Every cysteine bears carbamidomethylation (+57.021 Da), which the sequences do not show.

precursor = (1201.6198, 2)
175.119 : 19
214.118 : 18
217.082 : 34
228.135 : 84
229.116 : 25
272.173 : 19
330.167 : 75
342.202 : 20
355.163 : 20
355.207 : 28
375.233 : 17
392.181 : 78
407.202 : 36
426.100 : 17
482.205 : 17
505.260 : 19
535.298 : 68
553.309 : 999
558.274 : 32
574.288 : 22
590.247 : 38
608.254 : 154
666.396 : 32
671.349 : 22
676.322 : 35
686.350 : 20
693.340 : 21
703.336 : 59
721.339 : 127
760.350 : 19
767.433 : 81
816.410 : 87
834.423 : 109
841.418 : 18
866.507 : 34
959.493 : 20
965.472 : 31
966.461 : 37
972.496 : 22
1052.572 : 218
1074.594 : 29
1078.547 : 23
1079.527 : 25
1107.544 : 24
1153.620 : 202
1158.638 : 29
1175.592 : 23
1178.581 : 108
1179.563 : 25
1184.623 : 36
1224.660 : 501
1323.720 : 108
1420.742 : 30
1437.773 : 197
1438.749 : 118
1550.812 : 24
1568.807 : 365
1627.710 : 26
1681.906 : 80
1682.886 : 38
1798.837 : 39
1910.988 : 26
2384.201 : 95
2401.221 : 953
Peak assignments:
y3	355.207
y5	553.309
y6	666.396
y7	767.433
y8	866.507
y10	1052.572
y11	1153.620
y12	1224.660
y13	1323.720
y14	1437.773
y15	1568.807
y16	1681.906
b2	217.082
b3	330.167
b5	608.254
b6	721.339
b7	834.423
b8	965.472
b9	1079.527
b10	1178.581
y5-H2O	535.298
y14-NH3	1420.742
y15-H2O	1550.812
b5-H2O	590.247
b6-H2O	703.336
b7-H2O	816.410
a6	693.340
NV internal	214.118
DL internal	229.116
DLL internal	342.202
DLY internal	392.181
PTHA internal	407.202
Candidates:
#1 TDLYDLLMNVATGEVTIPTHAK | 0.99
Molecular formula: C106H172N26O35S
Precursor error: +2.1 ppm
Explained intensity: 67%
Protein: UDENN domain-containing protein (NEMVEDRAFT_v1g187863, A7SBG2)
Location: 205-226
Species: Nematostella vectensis

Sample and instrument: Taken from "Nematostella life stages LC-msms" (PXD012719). The sample analysed here came from Nematostella vectensis. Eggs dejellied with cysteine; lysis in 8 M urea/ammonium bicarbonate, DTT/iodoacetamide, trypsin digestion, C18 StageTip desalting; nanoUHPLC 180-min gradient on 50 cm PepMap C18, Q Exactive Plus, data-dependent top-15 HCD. The proteins were cleaved with trypsin. Fragments with a clear isotope pattern were recalculated as singly charged ions.